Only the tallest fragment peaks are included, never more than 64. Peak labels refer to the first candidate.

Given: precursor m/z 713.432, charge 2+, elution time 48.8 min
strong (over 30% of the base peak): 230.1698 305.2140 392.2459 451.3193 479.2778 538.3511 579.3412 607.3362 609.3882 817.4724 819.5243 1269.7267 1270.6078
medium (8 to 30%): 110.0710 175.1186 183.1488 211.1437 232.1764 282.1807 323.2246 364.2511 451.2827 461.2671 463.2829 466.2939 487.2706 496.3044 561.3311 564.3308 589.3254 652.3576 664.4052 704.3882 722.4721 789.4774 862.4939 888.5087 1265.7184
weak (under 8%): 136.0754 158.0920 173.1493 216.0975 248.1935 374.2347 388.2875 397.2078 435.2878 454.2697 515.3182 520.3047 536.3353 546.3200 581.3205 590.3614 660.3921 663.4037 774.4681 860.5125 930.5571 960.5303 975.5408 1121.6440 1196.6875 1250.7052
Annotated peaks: 183.1488 = internal PL-CO; 211.1437 = internal PL; 216.0975 = internal SQ; 282.1807 = internal PLA; 305.2140 = intact tag; 364.2511 = a1; 392.2459 = b1; 451.2827 = a2; 451.3193 = y1; 461.2671 = b2-H2O; 479.2778 = b2; 538.3511 = y2; 579.3412 = a3; 589.3254 = b3-H2O; 607.3362 = b3; 609.3882 = y3; 704.3882 = b4; 722.4721 = y4; 789.4774 = a5; 817.4724 = b5; 819.5243 = y5; 860.5125 = a6; 888.5087 = b6; 930.5571 = y6-NH3; 975.5408 = b7
Proposed sequence: [TMTpro]-SSQPLASK[TMTpro] (high, 99%)
Modifications: a TMTpro tag on the N-terminus and a TMTpro tag on K8; Formula: C50[13C]14H110N12[15N]4O19; Calculated mass: 1424.8484 Da; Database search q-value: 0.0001; Residues the ladder does not order: none

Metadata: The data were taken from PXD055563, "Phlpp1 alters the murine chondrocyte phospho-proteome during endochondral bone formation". Sample from Mus musculus. The sample: material: chondrocytes; extract: total protein (unenriched); fraction: 10. Enzyme: trypsin. The measurements were made on Orbitrap Fusion Lumos.